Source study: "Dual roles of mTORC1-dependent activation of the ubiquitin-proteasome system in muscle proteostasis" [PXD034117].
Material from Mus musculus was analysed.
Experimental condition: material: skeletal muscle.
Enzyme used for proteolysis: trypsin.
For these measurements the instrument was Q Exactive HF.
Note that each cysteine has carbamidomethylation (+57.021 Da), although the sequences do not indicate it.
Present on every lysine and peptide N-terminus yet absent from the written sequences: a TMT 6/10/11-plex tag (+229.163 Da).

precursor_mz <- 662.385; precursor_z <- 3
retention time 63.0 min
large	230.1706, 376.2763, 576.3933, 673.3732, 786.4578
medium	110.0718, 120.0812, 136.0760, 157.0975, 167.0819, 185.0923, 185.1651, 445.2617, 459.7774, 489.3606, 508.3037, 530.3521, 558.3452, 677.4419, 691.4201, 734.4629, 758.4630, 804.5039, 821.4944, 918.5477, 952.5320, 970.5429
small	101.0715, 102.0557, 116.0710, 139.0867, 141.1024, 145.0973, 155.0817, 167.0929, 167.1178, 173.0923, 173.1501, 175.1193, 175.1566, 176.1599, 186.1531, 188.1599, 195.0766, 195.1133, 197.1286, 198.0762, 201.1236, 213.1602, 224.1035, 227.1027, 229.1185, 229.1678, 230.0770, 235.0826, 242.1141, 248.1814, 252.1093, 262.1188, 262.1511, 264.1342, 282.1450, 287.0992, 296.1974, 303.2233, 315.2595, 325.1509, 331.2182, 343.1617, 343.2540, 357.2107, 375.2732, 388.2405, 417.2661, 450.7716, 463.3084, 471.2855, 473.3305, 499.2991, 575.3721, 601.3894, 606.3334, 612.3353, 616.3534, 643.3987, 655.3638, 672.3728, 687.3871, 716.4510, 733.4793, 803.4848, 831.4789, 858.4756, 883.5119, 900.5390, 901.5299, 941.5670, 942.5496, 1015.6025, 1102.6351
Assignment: TGGLDLPSPPSGTSLK
Conf.: high
Modified residues: only the fixed ones | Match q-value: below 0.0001 | From protein: Procollagen C-endopeptidase enhancer 1 (Pcolce, Q61398) | Position in protein: 389-404 | Organism: Mus musculus | Neutral mass: 1984.133 Da | Order not shown by the fragments: none
Assigned peaks: b5 673.3732; intact tag 230.1706; y1 376.2763; b6 786.4578; y3 576.3933; y8²⁺ 508.3037; y7 918.5477; y6 821.4944; y2 489.3606; y5 734.4629; internal PS-CO 157.0975; b3 445.2617; y7²⁺ 459.7774; internal PS 185.0923; b4 558.3452; internal PS-H2O 167.0819; a4 530.3521; b8-H2O 952.5320; y4 677.4419; b8 970.5429; a6 758.4630; a8 942.5496; b1 331.2182; y8 1015.6025; b7 883.5119; y8-H2O²⁺ 499.2991; y6-H2O 803.4848; b2 388.2405; internal PSP 282.1450; y7-H2O 900.5390; internal PP 195.1133; y7-H2O²⁺ 450.7716; internal PSP-H2O 264.1342; b5-H2O 655.3638; internal GGLD 343.1617; internal PSG-H2O 224.1035; internal PSG 242.1141; internal PP-CO 167.1178; a3 417.2661; a1 303.2233; y5-H2O 716.4510; internal LD 229.1185; internal SL 201.1236; y9 1102.6351